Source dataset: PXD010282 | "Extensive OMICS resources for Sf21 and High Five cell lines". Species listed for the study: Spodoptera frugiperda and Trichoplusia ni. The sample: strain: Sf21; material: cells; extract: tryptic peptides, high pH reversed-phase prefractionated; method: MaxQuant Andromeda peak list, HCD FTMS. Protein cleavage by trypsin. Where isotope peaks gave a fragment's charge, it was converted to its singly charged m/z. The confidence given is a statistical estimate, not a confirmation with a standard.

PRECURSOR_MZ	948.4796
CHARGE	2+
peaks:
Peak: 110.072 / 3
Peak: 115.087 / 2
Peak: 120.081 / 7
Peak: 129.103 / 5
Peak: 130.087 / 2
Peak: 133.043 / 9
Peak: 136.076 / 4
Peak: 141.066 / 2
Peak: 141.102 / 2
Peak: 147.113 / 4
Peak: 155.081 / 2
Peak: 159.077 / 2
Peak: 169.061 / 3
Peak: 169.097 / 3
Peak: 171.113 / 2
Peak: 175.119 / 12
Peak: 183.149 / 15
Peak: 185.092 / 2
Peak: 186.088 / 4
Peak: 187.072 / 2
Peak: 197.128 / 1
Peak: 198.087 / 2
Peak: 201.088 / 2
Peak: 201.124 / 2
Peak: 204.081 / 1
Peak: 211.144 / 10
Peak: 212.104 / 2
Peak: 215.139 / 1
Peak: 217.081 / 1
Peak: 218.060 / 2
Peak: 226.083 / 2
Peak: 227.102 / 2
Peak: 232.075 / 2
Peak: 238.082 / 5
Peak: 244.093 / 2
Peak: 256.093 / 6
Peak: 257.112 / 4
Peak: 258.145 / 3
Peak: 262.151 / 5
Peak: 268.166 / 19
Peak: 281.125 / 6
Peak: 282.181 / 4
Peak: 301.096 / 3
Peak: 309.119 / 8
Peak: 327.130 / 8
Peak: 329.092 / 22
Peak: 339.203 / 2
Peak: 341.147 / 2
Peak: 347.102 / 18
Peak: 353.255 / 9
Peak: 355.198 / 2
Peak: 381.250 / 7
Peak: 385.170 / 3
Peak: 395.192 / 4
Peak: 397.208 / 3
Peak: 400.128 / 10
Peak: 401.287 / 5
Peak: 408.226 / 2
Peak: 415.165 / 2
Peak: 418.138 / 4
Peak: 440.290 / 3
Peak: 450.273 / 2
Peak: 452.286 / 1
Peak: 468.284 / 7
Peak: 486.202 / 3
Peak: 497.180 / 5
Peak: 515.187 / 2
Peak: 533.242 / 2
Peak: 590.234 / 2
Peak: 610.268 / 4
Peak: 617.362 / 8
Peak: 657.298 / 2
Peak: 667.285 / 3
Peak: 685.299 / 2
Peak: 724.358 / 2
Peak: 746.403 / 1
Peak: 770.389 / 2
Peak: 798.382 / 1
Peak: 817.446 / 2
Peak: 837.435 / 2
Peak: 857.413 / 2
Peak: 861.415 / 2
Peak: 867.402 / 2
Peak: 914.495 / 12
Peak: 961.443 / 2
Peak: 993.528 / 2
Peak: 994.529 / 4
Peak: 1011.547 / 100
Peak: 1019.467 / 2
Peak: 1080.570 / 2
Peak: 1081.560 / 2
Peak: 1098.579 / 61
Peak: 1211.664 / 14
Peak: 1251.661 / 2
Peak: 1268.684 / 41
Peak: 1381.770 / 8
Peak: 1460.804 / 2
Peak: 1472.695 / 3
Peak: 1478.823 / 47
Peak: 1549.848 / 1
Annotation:
- 175.119: y1 +R
- 401.287: y3 +LL
- 617.362: y5 +SE
- 746.403: y6 +E
- 817.446: y7 +A
- 914.495: y8 +P
- 1011.547: y9 +P
- 1098.579: y10 +S
- 1211.664: y11 +L
- 1268.684: y12 +G
- 1381.770: y13 +L
- 1478.823: y14 +P
- 1549.848: y15 +A
- 187.072: b2 +EG
- 347.102: b3 +C[+57.0215]
- 418.138: b4 +A
- 515.187: b5 +P
- 685.299: b7 +LG
- 798.382: b8 +L
- 993.528: y9-H2O
- 994.529: y9-NH3
- 1080.570: y10-H2O
- 1081.560: y10-NH3
- 1251.661: y12-NH3
- 1460.804: y14-H2O
- 169.061: b2-H2O
- 329.092: b3-H2O
- 400.128: b4-H2O
- 497.180: b5-H2O
- 610.268: b6-H2O
- 667.285: b7-H2O
- 867.402: b9-H2O
- 159.077: a2
- 770.389: a8
- 141.102: internal AP-CO
- 169.097: internal AP
- 171.113: internal LG
- 183.149: internal PL-CO
- 185.092: internal SP
- 201.088: internal AE
- 201.124: internal LS
- 204.081: internal C[+57.0215]A-CO
- 211.144: internal PL
- 217.081: internal ES
- 218.060: internal GC[+57.0215]
- 232.075: internal C[+57.0215]A
- 258.145: internal GLS
- 268.166: internal PLG
- 282.181: internal APL
- 339.203: internal APLG
- 355.198: internal GLSP
- 381.250: internal PLGL
- 385.170: internal PAES
- 395.192: internal PPAE
- 468.284: internal PLGLS
- 133.043: imm. C(cam)
Best candidate: EGC[+57.0215]APLGLSPPAESELLR [99%]
Mass error: -0.6 ppm
Share of listed intensity explained: 79%
Cleavages seen: 14 of 17
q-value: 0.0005
Organism: Spodoptera frugiperda